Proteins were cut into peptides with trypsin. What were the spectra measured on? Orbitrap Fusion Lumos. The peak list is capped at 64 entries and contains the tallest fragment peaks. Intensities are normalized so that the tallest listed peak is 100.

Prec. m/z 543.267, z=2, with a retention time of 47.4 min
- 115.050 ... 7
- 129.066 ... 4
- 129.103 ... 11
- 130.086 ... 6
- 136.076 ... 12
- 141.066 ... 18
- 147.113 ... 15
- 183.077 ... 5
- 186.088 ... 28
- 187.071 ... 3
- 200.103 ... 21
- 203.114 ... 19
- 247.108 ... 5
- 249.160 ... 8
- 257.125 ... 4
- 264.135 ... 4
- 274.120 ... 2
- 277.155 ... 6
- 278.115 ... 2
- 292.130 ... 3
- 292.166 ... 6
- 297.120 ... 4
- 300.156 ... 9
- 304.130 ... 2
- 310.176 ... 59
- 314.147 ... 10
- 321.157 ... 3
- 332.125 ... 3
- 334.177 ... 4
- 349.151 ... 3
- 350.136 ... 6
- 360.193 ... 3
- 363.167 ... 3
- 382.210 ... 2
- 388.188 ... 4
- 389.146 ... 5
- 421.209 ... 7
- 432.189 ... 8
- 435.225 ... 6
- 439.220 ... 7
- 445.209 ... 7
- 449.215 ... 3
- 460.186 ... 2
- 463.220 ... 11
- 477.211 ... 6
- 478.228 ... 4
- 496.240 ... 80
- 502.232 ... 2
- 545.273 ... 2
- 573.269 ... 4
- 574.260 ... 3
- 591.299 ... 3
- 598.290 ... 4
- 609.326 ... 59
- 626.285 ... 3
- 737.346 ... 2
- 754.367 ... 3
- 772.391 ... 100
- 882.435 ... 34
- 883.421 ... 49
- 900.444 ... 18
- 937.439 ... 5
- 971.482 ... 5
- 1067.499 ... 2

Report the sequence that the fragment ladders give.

The precursor sits at m/z 543.267 with charge 2+, so the neutral mass is 1084.519 Da.

y series, read from the C-terminus, starting from water plus a proton (19.018):
y1 147.113: +128.095 = K
y2 310.176: +163.063 = Y
y3 439.220: +129.044 = E
y4 496.240: +57.020 = G
y5 609.326: +113.086 = L/I
y6 772.391: +163.065 = Y
y7 900.444: +128.053 = Q
y8 971.482: +71.038 = A
MH+ exceeds the last y ion by 114.04, corresponding to maybe N, or G + G

For the b series, read from the N-terminus and start from a proton (1.007):
b? 115.050: +114.043 = maybe N, or G + G
b? 186.088: +71.038 = A
b? 314.147: +128.059 = Q
b? 477.211: +163.064 = Y

What the steps support is [114.043 Da]AQYLGEYK; they leave the rest open. Any L could be I.

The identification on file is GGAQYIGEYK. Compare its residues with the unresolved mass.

- GG: calculated 114.043, observed 114.043
The whole peptide comes to 1084.519 Da, against 1084.519 measured.

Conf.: secure
Peak assignments: 147.11 y1+, 310.18 y2+, 439.22 y3+, 496.24 y4+, 609.33 y5+, 772.39 y6+, 900.44 y7+, 971.48 y8+, 115.05 b2+, 186.09 b3+, 314.15 b4+, 477.21 b5+, 129.10 y1-H2O+, 130.09 y1-NH3+, 292.17 y2-H2O+, 421.21 y3-H2O+, 478.23 y4-H2O+, 882.44 y7-H2O+, 883.42 y7-NH3+, 297.12 b4-NH3+, 460.19 b5-NH3+, 573.27 b6-NH3+, 449.22 a5+, 129.07 GA internal, 187.07 GE internal, 200.10 AQ internal, 249.16 YI-CO internal, 257.13 GAQ internal, 264.14 QY-CO internal, 277.16 YI internal, 292.13 QY internal, 300.16 IGE internal, 332.13 GEY-H2O internal, 334.18 YIG internal, 350.14 GEY internal, 363.17 AQY internal, 463.22 YIGE internal, 136.08 Imm-Y